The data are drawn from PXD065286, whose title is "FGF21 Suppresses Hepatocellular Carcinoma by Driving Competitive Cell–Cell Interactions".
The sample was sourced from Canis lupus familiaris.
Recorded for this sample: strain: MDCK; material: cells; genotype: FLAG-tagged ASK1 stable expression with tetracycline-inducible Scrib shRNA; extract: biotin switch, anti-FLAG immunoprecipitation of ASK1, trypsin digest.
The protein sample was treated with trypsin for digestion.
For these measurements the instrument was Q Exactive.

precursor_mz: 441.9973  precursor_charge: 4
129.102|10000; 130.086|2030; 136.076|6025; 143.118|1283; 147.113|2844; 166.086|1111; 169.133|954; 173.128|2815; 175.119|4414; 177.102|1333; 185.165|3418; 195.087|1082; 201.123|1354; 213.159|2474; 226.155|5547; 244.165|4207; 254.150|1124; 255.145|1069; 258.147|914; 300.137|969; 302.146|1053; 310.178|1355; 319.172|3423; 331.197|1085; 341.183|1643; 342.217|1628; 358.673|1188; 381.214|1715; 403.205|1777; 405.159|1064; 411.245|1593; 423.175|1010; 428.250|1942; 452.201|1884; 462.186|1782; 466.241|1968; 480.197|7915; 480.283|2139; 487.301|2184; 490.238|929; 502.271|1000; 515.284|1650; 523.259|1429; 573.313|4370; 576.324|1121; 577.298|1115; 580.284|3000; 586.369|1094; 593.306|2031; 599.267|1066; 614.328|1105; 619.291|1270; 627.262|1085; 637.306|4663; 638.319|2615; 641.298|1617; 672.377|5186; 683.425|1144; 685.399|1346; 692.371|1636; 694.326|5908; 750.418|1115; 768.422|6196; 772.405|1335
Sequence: SGPKPFSAPKPGVSPSPK
How sure: 99%
Next best: none
Modifications: none
Elemental formula: C81H129N21O23
Calculated mass: 1763.9570 Da
Error: +1.7 ppm
Explained intensity: 28%
Source protein: Adenylyl cyclase-associated protein (CAP1, A0A8C0YXX5)
Taxon: Canis lupus
Labelled peaks:
y1 +K 147.113
y2 +P 244.165
y3 +S 331.197
y4 +P 428.250
y5 +S 515.284
y5^2 258.147
y8 +PGV 768.422
b6 614.328
b8 +SA 772.405
b12^2 576.324
y1-H2O 129.102
y1-NH3 130.086
y2-H2O 226.155
y8-H2O 750.418